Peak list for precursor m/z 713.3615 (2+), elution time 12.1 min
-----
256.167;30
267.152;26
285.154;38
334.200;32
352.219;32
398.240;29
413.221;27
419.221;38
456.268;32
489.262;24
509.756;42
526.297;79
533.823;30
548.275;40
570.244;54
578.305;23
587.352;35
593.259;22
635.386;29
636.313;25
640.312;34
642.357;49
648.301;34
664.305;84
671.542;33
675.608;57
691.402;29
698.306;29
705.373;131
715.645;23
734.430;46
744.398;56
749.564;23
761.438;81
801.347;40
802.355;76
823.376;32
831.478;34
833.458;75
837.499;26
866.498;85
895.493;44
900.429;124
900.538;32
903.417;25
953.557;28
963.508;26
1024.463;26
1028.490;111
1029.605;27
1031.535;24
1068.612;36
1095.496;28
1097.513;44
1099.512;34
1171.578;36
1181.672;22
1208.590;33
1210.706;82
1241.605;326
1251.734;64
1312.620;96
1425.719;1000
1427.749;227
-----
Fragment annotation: y5 (593.259), y6 (664.305), y7 (801.347), y8 (900.429), y9 (1028.490), y10 (1099.512), y12 (1241.605), y13 (1312.620), b3 (256.167), b5 (398.240), b6 (526.297), b9 (833.458), b12 (1208.590), b13++ (640.312), y13-NH3++ (648.301), prec (1425.719), int(AAAA) (285.154)
Best hit: LAAAAQVHAEDMAK - 0.99
Error: +0.2 ppm
Explained intensity: 51%

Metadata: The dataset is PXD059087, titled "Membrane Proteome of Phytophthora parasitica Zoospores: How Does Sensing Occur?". The sample analysed here came from Phytophthora nicotianae. Sample details: material: zoospore flagella membrane fraction; time: zoospore stage; medium: V8 liquid medium, then 2% water agar for 7 days, zoospores released in water; extract: membrane-enriched (Mem-PER), SDS-PAGE gel band in-gel tryptic digest. The digesting enzyme was trypsin. Mass spectrometer used: timsTOF Pro.